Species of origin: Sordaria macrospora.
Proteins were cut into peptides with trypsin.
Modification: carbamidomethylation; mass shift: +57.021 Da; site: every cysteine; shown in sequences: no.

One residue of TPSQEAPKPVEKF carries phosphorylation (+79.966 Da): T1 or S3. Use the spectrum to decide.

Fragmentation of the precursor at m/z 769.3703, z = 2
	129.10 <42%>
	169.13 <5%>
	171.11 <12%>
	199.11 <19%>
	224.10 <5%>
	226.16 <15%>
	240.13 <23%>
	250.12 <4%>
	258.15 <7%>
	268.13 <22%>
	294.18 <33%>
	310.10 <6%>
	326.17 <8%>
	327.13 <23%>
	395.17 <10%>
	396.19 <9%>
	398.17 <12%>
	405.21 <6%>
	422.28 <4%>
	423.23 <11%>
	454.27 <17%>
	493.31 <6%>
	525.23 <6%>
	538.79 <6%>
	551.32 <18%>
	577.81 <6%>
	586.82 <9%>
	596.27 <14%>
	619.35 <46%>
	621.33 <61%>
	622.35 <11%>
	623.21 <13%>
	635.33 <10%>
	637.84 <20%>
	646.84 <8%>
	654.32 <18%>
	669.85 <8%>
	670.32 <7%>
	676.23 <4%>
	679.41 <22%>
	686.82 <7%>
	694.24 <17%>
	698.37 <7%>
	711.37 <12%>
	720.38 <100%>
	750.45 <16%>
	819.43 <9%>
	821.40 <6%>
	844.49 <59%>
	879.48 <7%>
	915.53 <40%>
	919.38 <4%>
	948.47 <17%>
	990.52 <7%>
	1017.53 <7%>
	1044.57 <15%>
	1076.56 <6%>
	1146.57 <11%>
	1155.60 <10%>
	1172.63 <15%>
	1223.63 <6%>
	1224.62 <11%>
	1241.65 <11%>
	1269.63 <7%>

The ion evidence from b2 at 199.11 and y11²⁺ at 670.32 matches a modified S3 and not a modification on T1. Answer: S3 (TPS[+79.9663]QEAPKPVEKF).

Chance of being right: 99%
Explained peaks:
p-H3PO4²⁺	720.38
y11-H3PO4²⁺	621.33
y7	844.49
y5	619.35
y8	915.53
y2	294.18
internal EK-H2O	240.13
internal PKPVEK	679.41
b3-H3PO4	268.13
b12-H3PO4²⁺	637.84
b2	199.11
internal PKPVE	551.32
internal KPVE	454.27
b6	694.24
internal PK	226.16
y9	1044.57
y10	1172.63
b6-H3PO4	596.27
b5	623.21
a2	171.11
b11-H3PO4	1146.57
y11-H3PO4	1241.65
y3	423.23
y10-NH3	1155.60
y10²⁺	586.82
b4-H3PO4	396.19
internal PVE	326.17
y12-H3PO4²⁺	669.85
internal EK	258.15
b12²⁺	686.82
y11²⁺	670.32
b10-H3PO4	1017.53
b5-H3PO4	525.23
y10-H2O²⁺	577.81
y3-H2O	405.21
internal PKPV	422.28
b8	919.38
b6-H2O	676.23